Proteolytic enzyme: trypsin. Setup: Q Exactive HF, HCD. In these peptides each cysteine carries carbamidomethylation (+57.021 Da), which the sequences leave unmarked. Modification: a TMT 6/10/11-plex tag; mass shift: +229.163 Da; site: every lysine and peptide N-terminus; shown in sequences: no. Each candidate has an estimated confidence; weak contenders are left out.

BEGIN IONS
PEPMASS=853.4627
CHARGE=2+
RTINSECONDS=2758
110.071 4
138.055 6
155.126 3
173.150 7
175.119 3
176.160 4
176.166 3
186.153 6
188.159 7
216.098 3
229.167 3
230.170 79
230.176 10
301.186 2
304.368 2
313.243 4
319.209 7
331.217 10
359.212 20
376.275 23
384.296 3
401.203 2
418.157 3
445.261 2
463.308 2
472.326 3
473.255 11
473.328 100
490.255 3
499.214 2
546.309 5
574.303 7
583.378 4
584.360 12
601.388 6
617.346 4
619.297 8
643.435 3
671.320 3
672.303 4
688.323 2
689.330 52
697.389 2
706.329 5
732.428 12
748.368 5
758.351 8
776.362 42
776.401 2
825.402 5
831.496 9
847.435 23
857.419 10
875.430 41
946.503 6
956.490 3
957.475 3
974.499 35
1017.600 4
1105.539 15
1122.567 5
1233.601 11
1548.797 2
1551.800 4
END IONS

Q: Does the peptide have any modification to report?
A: Modifications to report: none.

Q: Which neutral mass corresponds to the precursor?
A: 1704.911 Da, calculated as (m/z − 1.00728) × 2.

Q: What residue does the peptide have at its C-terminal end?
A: Lysine [K].

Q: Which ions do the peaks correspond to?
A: y1 +K 376.275 | y2 +P 473.328 | y3 +Q 601.388 | y4 +M 732.428 | y5 +V 831.496 | y7 +SV 1017.600 | b1 +E 359.212 | b2 +N 473.255 | b3 +T 574.303 | b4 +D 689.330 | b5 +S 776.362 | b6 +V 875.430 | b7 +V 974.499 | b8 +M 1105.539 | b9 +Q 1233.601 | y3-18 583.378 | y3-17 584.360 | b4-18 671.320 | b4-17 672.303 | b5-18 758.351 | b6-18 857.419 | b7-18 956.490 | b7-17 957.475 | a1 331.217 | a2 445.261 | a3 546.309 | a5 748.368 | a6 847.435 | a7 946.503 | NT internal 216.098 | DSVV internal 401.203 | NTDS internal 418.157 | whole tag 230.170

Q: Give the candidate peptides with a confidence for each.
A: ENTDSVVMQPK
Assignment confidence: 0.99

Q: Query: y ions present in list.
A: y1, y2, y3, y4, y5 and y7.